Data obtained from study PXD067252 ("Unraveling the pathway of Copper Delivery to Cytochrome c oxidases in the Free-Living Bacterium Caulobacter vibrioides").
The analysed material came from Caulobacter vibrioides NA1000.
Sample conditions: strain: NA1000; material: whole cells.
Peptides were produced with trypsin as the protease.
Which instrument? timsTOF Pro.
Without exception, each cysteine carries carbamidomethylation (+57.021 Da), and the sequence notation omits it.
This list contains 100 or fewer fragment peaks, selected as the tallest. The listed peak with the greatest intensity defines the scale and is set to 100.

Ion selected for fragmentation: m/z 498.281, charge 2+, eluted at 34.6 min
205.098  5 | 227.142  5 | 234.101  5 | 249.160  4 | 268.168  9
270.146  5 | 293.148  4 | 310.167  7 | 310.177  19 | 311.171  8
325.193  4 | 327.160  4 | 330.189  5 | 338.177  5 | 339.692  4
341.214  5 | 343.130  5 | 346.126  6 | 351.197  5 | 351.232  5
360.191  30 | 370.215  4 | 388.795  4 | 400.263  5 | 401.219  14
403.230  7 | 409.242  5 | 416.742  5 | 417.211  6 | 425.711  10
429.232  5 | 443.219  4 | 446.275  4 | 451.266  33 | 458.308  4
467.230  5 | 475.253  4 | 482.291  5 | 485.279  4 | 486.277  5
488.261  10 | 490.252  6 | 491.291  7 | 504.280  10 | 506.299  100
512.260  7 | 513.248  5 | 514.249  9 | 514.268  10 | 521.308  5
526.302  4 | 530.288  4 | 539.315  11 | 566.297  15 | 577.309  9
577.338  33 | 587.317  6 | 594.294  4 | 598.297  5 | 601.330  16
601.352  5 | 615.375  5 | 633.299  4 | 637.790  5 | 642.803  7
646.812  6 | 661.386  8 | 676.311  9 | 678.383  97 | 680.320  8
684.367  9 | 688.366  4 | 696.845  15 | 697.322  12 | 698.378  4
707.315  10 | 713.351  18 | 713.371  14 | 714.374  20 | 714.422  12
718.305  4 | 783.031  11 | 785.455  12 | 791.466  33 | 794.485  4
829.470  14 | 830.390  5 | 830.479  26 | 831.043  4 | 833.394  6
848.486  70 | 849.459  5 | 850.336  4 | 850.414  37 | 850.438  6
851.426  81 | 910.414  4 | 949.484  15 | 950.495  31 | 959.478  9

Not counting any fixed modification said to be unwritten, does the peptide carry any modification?
No.

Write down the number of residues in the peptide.
9 residues in total.

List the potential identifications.
FGLTAPVYK
ID confidence: almost certain

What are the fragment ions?
y2 +YK (310.177); y3 +V (409.242); y4 +P (506.299); y5 +A (577.338); y6 +T (678.383); y6^2 (339.692); y7 +L (791.466); y8 +G (848.486); b2 +FG (205.098); b6 (587.317); b8 +VY (849.459); y2-NH3 (293.148); y8-H2O (830.479); b4-H2O (401.219); internal-APV (268.168); internal-TAP (270.146); internal-PVY (360.191)

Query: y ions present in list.
y2, y3, y4, y5, y6, y7 and y8.

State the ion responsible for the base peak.
Identity of m/z 506.299: y4 - the last 4 residues (PVYK), charge 1+.

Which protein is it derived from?
Inosine-uridine nucleoside N-ribohydrolase (CCNA_02698, A0A0H3CBA8), residues 58 to 66.

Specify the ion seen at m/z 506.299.
At m/z 506.299 the ion is y4, which denotes the last 4 residues (PVYK), charge 1+.